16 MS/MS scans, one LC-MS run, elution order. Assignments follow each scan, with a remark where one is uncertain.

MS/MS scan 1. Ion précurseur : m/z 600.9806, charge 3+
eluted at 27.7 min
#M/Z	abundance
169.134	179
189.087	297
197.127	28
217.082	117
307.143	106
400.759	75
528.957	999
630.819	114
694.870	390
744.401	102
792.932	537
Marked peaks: 307.143 [y2 +C[Carbamidomethyl]K]; 630.819 [y10^2+]; 694.870 [y11^2+ +K]; 744.401 [y12^2+ +V]; 792.932 [y13^2+ +P]; 528.957 [y13^3+]; 217.082 [b2 +SE]; 189.087 [a2]; 169.134 [internal PV-CO]; 197.127 [internal PV]
Putative peptide: SEPVKLRPHNQAHC[Carbamidomethyl]K - highly likely, 90%
Modifications: carbamidomethylation on C14; Monoisotopic mass: 1799.9213 Da; Explained intensity: 97%; Measured neutral mass: 1799.920 Da; Order taken from the database: S1-E2, L6-H13, C14-K15

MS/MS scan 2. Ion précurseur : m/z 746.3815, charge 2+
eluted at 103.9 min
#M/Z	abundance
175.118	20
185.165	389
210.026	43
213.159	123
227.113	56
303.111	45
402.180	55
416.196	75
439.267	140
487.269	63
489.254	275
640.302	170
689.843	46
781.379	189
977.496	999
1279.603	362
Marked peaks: 175.118 [y1 +R]; 781.379 [y7]; 977.496 [y9 +PV]; 489.254 [y9^2+]; 1279.603 [y13]; 640.302 [y13^2+]; 689.843 [y14^2+ +V]; 213.159 [b2 +IV]; 185.165 [a2]; 303.111 [internal GGGM]
Putative peptide: IVGGGMPVGC[Carbamidomethyl]FGGKR - highly likely, 90%
Modifications: carbamidomethylation on C10; Monoisotopic mass: 1490.7486 Da; Explained intensity: 86%; Measured neutral mass: 1490.748 Da; Order taken from the database: G3-M6, P7-V8, G9-K14

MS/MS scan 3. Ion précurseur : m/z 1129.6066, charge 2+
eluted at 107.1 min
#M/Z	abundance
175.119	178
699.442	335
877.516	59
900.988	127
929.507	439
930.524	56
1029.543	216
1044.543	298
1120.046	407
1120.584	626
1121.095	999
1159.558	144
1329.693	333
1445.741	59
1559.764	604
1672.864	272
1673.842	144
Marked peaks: 175.119 [y1 +R]; 929.507 [y9]; 1044.543 [y10 +D]; 1159.558 [y11 +D]; 1445.741 [y14 +SAK]; 1559.764 [y15 +N]; 1672.864 [y16 +I]; 900.988 [y17^2+ +K]; 1029.543 [y20^2+ +SGL]; 699.442 [b7]; 1329.693 [b13]; 1120.584 [precursor-H2O^2+]; 1121.095 [precursor-NH3^2+]
Putative peptide: LSSGLKINSAKDDAAGLQISNR - highly likely, 90%
Modifications: none; Monoisotopic mass: 2257.2026 Da; Explained intensity: 87%; Measured neutral mass: 2257.199 Da; Order taken from the database: L1-S2, S3-L5, S9-K11, A14-N21

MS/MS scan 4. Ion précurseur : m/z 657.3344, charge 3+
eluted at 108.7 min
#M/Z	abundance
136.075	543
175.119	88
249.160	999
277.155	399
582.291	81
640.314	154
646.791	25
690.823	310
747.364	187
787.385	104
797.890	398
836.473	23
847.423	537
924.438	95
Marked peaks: 175.119 [y1 +R]; 640.314 [y6]; 787.385 [y7 +F]; 924.438 [y8 +H]; 690.823 [y12^2+]; 747.364 [y13^2+ +L]; 797.890 [y14^2+ +T]; 847.423 [y15^2+ +V]; 277.155 [b2 +YI]; 646.791 [y11-NH3^2+]; 249.160 [a2]; 136.075 [Y immonium]
Putative peptide: YIVTLAQEQHFGHAAER - almost certain, 99%
Modifications: none; Monoisotopic mass: 1968.9806 Da; Explained intensity: 97%; Measured neutral mass: 1968.981 Da; Order taken from the database: Y1-I2, A6-Q9, G12-E16

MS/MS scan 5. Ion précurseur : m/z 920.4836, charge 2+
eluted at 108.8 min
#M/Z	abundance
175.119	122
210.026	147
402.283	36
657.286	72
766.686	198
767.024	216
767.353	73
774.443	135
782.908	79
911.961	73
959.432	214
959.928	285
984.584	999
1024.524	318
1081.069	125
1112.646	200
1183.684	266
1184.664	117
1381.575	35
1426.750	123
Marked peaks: 175.119 [y1 +R]; 402.283 [y3 +KV]; 774.443 [y7]; 984.584 [y9 +PI]; 1112.646 [y10 +Q]; 1183.684 [y11 +A]; 657.286 [b6]; 911.961 [precursor-NH3^2+]
Putative peptide: DGLQNEAQPISVADKVR - highly likely, 90%
Modifications: none; Monoisotopic mass: 1838.9486 Da; Explained intensity: 50%; Measured neutral mass: 1838.953 Da; Order taken from the database: D1-E6, P9-I10, S11-D14, K15-V16

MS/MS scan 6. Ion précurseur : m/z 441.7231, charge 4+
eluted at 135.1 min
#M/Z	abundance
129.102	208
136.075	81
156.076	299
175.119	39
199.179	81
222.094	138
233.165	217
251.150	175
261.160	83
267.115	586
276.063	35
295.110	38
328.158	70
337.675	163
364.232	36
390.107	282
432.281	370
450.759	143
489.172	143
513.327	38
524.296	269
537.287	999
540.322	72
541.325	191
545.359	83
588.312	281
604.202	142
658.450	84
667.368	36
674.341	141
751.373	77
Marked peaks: 175.119 [y1 +R]; 537.287 [y4 +PHQ]; 674.341 [y5 +H]; 337.675 [y5^2+]; 450.759 [y7^2+ +IL]; 524.296 [y8^2+ +F]; 276.063 [b2 +C[Carbamidomethyl]D]; 390.107 [b3 +N]; 489.172 [b4 +V]; 604.202 [b5 +D]; 233.165 [internal IF-CO]; 251.150 [internal LH]; 261.160 [internal IF]; 364.232 [internal ILH]
Putative peptide: C[Carbamidomethyl]DNVDIFILHPHQR - almost certain, 99%
Modifications: carbamidomethylation on C1; Monoisotopic mass: 1762.8573 Da; Explained intensity: 51%; Measured neutral mass: 1762.863 Da; Order taken from the database: C1-D2, P11-Q13

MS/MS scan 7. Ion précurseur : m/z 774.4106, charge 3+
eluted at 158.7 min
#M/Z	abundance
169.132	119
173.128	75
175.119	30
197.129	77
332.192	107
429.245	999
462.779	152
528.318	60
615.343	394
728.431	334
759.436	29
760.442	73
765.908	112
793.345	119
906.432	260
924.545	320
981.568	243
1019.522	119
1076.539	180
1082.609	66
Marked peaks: 332.192 [y4]; 429.245 [y5 +P]; 528.318 [y6 +V]; 615.343 [y7 +S]; 728.431 [y8 +I]; 924.545 [y10 +PV]; 462.779 [y10^2+]; 981.568 [y11 +G]; 1082.609 [y12 +T]; 793.345 [b7]; 906.432 [b8 +I]; 1019.522 [b9 +I]; 1076.539 [b10 +G]; 169.132 [internal PV-CO]; 197.129 [internal PV]
Putative peptide: KDSQGNYIIGYTGPVISVPAGGK - almost certain, 99%
Modifications: none; Monoisotopic mass: 2320.2063 Da; Explained intensity: 92%; Measured neutral mass: 2320.210 Da; Order taken from the database: K1-Y7, P14-V15, A20-K23

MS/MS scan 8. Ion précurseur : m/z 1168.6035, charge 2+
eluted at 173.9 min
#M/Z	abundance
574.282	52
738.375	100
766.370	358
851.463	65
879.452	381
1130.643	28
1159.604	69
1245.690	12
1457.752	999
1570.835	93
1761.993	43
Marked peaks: 1130.643 [y10]; 1457.752 [y13 +PDD]; 1570.835 [y14 +I]; 766.370 [b7]; 879.452 [b8 +I]; 738.375 [a7]; 851.463 [a8]; 1159.604 [precursor-H2O^2+]
Putative peptide: TLIEDGHIPDDTTIQVLTQAR - about even, 60%
Measured neutral mass: 2335.192 Da

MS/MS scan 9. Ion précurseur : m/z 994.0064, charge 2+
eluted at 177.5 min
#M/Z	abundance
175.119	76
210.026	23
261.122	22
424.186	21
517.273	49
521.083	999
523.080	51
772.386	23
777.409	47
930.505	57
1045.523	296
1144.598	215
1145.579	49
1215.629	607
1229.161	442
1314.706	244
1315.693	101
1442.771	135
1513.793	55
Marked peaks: 175.119 [y1 +R]; 517.273 [y4 +NLD]; 930.505 [y8]; 1045.523 [y9 +D]; 1144.598 [y10 +V]; 1215.629 [y11 +A]; 1314.706 [y12 +V]; 1442.771 [y13 +Q]; 1513.793 [y14 +A]; 772.386 [b8]
Putative peptide: SAVSEAQVAVDTAQLNLDR - almost certain, 99%
Modifications: none; Monoisotopic mass: 1986.0018 Da; Explained intensity: 50%; Measured neutral mass: 1985.998 Da; Order taken from the database: S1-E5, T12-L15, N16-D18

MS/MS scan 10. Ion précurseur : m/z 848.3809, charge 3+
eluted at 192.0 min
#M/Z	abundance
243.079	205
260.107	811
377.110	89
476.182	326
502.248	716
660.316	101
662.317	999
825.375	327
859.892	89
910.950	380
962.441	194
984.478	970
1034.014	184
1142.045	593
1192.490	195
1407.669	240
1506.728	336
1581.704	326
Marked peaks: 662.317 [y6]; 825.375 [y7 +Y]; 962.441 [y8 +H]; 1192.490 [b11]; 1581.704 [b14 +FLE]; 859.892 [b15^2+ +H]
Putative peptide: DFNDGREVAGMFLEHYPGMTEK - about even, 60%
Measured neutral mass: 2542.121 Da
Likely also present: VC[Carbamidomethyl]SEVFGSAVVEFDKIDSAPEEK (3+), giving 260.107 [b2]; 476.182 [b4]; 502.248 [y4]; 660.316 [y6]; 1407.669 [y12]; 1506.728 [y13]

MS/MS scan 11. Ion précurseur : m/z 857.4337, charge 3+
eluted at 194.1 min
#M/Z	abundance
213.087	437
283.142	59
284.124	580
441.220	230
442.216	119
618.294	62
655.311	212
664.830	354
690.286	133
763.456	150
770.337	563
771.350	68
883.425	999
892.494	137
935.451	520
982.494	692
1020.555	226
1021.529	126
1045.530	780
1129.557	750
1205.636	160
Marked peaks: 441.220 [y3 +HER]; 655.311 [y5 +VD]; 770.337 [y6 +D]; 883.425 [y7 +I]; 442.216 [y7^2+]; 982.494 [y8 +V]; 1129.557 [y9 +F]; 1045.530 [b11]; 664.830 [b14^2+ +PDA]; 213.087 [internal PD]; 284.124 [internal PDA]
Putative peptide: SLGGIKDM[Oxidation]GGLPDALFVIDVDHER - highly likely, 90%
Modifications: oxidation on M8; Monoisotopic mass: 2569.2846 Da; Explained intensity: 78%; Measured neutral mass: 2569.279 Da; Order taken from the database: S1-L11, P12-A14, V20-D21, H22-R24

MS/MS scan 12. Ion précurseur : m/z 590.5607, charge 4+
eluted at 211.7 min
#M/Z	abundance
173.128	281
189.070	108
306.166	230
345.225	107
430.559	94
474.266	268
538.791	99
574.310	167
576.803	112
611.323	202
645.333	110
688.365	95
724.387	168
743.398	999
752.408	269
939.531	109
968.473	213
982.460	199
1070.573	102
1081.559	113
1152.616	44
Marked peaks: 345.225 [y3 +IGR]; 474.266 [y4 +E]; 611.323 [y5 +H]; 306.166 [y5^2+]; 968.473 [y8 +DLE]; 1081.559 [y9 +I]; 1152.616 [y10 +A]; 576.803 [y10^2+]; 645.333 [y11^2+ +H]; 430.559 [y11^3+]; 724.387 [y19^3+]; 743.398 [y20^3+ +G]; 189.070 [b2 +MG]; 1070.573 [b10]
Putative peptide: MGAEAVRELLHAIDLEHEIGR - highly likely, 90%
Modifications: none; Monoisotopic mass: 2358.2114 Da; Explained intensity: 70%; Measured neutral mass: 2358.214 Da; Order taken from the database: A3-L10, D14-E16, I19-R21

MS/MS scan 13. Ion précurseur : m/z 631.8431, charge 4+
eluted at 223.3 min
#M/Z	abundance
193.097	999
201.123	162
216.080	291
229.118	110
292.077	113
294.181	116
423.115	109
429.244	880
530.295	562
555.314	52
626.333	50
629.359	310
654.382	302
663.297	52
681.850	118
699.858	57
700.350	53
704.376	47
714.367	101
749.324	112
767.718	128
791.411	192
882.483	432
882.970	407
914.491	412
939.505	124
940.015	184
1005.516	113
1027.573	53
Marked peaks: 429.244 [y4]; 530.295 [y5 +T]; 629.359 [y6 +V]; 914.491 [y9 +GDL]; 1027.573 [y10 +I]; 555.314 [b6]; 654.382 [b7 +V]; 882.483 [b9 +ID]; 201.123 [internal TV]; 229.118 [internal ID]
Putative peptide: VPVGTTVIDASTQEVIGDLVTPGQK - highly likely, 90%
Modifications: none; Monoisotopic mass: 2523.3432 Da; Explained intensity: 49%; Measured neutral mass: 2523.343 Da; Order taken from the database: V1-T6, I8-D9, A10-V15, G17-L19, P22-K25

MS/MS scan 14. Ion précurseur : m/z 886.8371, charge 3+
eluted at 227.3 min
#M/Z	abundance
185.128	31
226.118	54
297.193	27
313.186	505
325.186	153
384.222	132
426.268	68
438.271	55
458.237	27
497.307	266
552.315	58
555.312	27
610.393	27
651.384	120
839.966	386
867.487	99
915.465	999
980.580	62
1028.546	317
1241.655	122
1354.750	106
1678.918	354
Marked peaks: 915.465 [y9]; 458.237 [y9^2+]; 1028.546 [y10 +L]; 1241.655 [y12 +NV]; 1354.750 [y13 +L]; 1678.918 [y17]; 839.966 [y17^2+]; 185.128 [b2 +IA]; 313.186 [b3 +Q]; 426.268 [b4 +L]; 497.307 [b5 +A]; 610.393 [b6 +I]; 867.487 [b9 +EAG]; 980.580 [b10 +I]; 555.312 [y11-H2O^2+]; 226.118 [internal PAG]; 325.186 [internal PAGV]; 384.222 [internal AQLA]; 438.271 [internal PAGVL]; 552.315 [internal PAGVLN]
Putative peptide: IAQLAIEAGIPAGVLNVLPGYGHTVGK - highly likely, 90%
Modifications: none; Monoisotopic mass: 2657.4905 Da; Explained intensity: 96%; Measured neutral mass: 2657.489 Da; Order taken from the database: I1-A2, E7-G9, P11-V14, N16-V17, P19-K27

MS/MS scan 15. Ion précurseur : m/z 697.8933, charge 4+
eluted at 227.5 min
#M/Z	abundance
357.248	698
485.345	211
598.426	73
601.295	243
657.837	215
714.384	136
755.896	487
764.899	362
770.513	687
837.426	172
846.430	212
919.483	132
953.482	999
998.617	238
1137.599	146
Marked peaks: 357.248 [y3 +PLK]; 485.345 [y4 +K]; 598.426 [y5 +L]; 770.513 [y7 +AT]; 998.617 [y9 +DL]; 601.295 [b11^2+]; 657.837 [b12^2+ +L]; 714.384 [b13^2+ +L]; 764.899 [b14^2+ +T]; 846.430 [b15^2+ +Y]; 953.482 [b17^2+ +VD]; 755.896 [b14-H2O^2+]; 837.426 [b15-H2O^2+]
Putative peptide: LASDKSAYIDHLLTYVDLATLKPLK - highly likely, 90%
Modifications: none; Monoisotopic mass: 2787.5422 Da; Explained intensity: 94%; Measured neutral mass: 2787.544 Da; Order taken from the database: L1-H11, A19-T20, P23-K25

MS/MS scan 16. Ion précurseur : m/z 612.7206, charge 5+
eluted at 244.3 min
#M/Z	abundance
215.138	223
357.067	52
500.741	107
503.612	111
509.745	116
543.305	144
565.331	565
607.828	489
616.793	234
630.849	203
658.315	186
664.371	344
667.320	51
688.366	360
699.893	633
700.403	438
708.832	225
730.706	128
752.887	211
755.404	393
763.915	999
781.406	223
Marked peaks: 543.305 [y9^2+]; 607.828 [y10^2+ +E]; 664.371 [y11^2+ +L]; 699.893 [y12^2+ +A]; 763.915 [y13^2+ +Q]; 509.745 [b9^2+]; 616.793 [b11^2+ +VD]; 667.320 [b12^2+ +T]; 755.404 [y6-H2O]; 500.741 [b9-H2O^2+]; 658.315 [b12-H2O^2+]; 708.832 [b13-H2O^2+]
Putative peptide: LQHHAAQMTVDTTVQALEQALAELRER - highly likely, 90%
Modifications: none; Monoisotopic mass: 3058.5618 Da; Explained intensity: 61%; Measured neutral mass: 3058.567 Da; Order taken from the database: L1-T9, V10-D11, T13-V14, Q19-R27

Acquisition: The sample comes from Pseudomonas putida KT2440. Recorded for this sample: strain: PaW85 (KT2440 isogenic); material: whole cells; genotype: truA deletion; medium: M9 glucose + casamino acids; time: mid-log phase. Cleavage enzyme: trypsin. What were the spectra measured on? LTQ Orbitrap XL.